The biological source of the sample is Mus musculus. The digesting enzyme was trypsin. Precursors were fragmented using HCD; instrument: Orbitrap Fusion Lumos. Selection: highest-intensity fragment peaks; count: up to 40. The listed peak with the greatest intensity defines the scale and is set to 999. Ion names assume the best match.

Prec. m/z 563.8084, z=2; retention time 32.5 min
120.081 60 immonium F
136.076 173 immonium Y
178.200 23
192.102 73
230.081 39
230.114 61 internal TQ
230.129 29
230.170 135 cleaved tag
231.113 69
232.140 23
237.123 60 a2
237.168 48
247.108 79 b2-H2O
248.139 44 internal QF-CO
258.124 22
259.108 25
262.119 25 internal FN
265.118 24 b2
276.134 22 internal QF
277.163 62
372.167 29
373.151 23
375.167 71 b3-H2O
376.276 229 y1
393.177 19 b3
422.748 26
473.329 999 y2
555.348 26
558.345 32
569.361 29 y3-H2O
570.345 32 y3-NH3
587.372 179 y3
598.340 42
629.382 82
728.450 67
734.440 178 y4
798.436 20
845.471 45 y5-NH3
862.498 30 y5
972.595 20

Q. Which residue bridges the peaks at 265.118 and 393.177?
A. A difference of 128.059 is observed; it matches glutamine (Q), residue mass 128.059.

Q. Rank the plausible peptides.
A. YTQFNPK[+229.1629], secure, 99%

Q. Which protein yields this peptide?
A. Bifunctional UDP-N-acetylglucosamine 2-epimerase/N-acetylmannosamine kinase (Gne, Q91WG8), residues 434 to 440.

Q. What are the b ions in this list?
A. b2 and b3.

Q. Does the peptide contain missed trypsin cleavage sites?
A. Zero missed sites.